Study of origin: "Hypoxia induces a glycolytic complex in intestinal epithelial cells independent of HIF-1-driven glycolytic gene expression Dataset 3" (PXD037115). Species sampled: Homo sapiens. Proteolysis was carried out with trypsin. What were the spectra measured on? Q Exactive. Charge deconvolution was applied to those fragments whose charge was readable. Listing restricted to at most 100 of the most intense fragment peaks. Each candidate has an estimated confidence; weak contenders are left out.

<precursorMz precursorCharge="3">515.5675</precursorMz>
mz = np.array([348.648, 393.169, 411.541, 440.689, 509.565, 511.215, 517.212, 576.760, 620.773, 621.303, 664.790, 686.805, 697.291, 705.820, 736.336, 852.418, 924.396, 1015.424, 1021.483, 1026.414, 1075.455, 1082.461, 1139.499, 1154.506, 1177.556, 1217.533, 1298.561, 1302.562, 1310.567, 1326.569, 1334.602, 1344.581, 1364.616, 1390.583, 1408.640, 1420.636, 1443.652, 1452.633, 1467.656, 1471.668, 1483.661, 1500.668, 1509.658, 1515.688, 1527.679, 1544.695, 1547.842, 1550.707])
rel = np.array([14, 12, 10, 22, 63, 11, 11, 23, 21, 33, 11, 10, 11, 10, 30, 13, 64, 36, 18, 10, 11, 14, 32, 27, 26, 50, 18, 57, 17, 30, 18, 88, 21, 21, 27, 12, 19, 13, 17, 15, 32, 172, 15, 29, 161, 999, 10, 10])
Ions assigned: 621.303 (y5), 736.336 (y6 +D), 1344.581 (y11), 1443.652 (y12 +V), 924.396 (b8), 1326.569 (y11-18), 509.565 (precursor-18^3), 1544.695 (precursor)
Peptide: TVQSLEIDLDSMR with a calcium ion in place of two protons (+37.947 Da); the site is not settled
Certainty: uncertain
Observed mass: 1543.681 Da